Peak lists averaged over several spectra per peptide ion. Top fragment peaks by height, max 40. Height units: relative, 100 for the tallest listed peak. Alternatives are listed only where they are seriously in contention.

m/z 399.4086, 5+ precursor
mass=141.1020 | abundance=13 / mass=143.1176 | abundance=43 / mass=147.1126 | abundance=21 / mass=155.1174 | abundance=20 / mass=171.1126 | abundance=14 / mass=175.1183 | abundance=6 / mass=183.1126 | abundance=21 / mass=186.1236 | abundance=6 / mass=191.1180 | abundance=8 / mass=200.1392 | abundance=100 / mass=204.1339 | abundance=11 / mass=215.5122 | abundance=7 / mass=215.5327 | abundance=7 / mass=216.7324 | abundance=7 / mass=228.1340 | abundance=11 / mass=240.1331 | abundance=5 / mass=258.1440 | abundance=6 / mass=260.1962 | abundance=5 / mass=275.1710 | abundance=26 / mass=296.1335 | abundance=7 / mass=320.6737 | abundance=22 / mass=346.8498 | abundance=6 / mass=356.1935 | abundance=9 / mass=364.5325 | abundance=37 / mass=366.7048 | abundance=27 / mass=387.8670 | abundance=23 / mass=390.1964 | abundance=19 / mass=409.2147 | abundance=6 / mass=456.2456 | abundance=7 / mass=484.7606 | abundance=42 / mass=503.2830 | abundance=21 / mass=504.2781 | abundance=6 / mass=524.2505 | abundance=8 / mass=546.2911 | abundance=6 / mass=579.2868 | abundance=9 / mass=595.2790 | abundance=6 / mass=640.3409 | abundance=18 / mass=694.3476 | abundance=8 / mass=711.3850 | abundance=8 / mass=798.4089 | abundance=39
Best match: GKNDN(+0.98)KPLSPETWQHLK
Confidence: about even, 50%
Other contenders: GKN(+0.98)DNKPLSPETWQHLK - about even, 40%
These differ only in where the modification sits.
Interpreted peaks for the leading candidate: 147.1126 is y1 +K, 260.1962 is y2 +L, 711.3850 is y5 +WQH, 346.8498 is y8³⁺ +PET, 186.1236 is b2 +GK

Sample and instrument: The sample analysed here came from Escherichia coli. Fragmentation was done with HCD.